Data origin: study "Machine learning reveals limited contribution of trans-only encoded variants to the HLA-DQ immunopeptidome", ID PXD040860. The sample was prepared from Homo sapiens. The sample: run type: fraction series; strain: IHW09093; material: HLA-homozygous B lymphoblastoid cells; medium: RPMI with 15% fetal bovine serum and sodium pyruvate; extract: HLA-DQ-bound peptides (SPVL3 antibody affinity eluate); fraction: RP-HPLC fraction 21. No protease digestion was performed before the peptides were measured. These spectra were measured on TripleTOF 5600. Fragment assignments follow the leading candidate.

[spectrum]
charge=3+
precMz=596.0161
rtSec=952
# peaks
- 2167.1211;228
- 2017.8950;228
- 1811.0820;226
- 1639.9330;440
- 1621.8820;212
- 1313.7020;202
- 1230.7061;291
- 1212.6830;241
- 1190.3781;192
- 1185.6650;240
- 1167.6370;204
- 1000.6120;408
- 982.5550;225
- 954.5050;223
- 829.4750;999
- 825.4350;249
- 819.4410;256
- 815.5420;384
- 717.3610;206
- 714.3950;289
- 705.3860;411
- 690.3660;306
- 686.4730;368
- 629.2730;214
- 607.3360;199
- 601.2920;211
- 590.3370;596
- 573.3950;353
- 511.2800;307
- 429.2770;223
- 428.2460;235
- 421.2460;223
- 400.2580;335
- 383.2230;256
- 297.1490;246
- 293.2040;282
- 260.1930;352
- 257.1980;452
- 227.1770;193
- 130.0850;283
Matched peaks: 260.1930 y2 +IK; 573.3950 y5 +ITV; 686.4730 y6 +L; 815.5420 y7 +E; 1000.6120 y9 +GQ; 1230.7061 y11 +TE; 829.4750 y15^2; 428.2460 b4; 607.3360 b11^2; 714.3950 b13^2 +IT; 1639.9330 b15 +VI; 130.0850 y1-NH3; 982.5550 y9-H2O; 1212.6830 y11-H2O; 297.1490 b3-H2O; 825.4350 b8-H2O; 954.5050 b9-NH3; 705.3860 b13-H2O^2; 1621.8820 b15-H2O; 400.2580 a4; 590.3370 precursor-NH3^3; 227.1770 internal LI
Top candidate: KGEIKTEGQELITVIK - firm, 99%
Modified residues: none
Theoretical neutral mass: 1785.0248 Da
Error: +1.0 ppm
Bond coverage: 10 of 15
Source protein: Interferon gamma receptor 1 (IFNGR1, P15260)
Protein positions: 435-450